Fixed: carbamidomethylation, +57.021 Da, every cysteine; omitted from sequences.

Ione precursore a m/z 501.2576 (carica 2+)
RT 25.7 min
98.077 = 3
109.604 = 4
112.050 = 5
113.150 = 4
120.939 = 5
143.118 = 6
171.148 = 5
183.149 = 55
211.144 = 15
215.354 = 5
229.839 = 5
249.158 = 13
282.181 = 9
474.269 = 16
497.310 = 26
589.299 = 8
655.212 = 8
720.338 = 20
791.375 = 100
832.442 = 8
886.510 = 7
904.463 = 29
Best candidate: PIAMDEGLR
Confidence: 0.99
Also possible: none in contention
Molecular formula: C42H72N12O14S
Monoisotopic mass: 1000.5012 Da
Error: -0.5 ppm
Explained intensity: 70%
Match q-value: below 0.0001
From protein: Elongation factor Tu (tuf, A0A0D8FWX0)
Protein positions: 367-375
Precursor neutral mass: 1000.501 Da
Peak identities: 183.149 = a2, 211.144 = b2, 282.181 = b3, 474.269 = y4, 589.299 = y5, 720.338 = y6, 791.375 = y7, 904.463 = y8

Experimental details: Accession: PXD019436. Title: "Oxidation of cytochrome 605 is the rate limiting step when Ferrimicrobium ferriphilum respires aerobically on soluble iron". The sample under study is from Ferrimicrobium acidiphilum DSM 19497. Sample conditions: strain: DSM 19497; material: cells. The enzyme used for digestion was trypsin. The peptide ions were fragmented by HCD; the mass spectrometer was Orbitrap Fusion.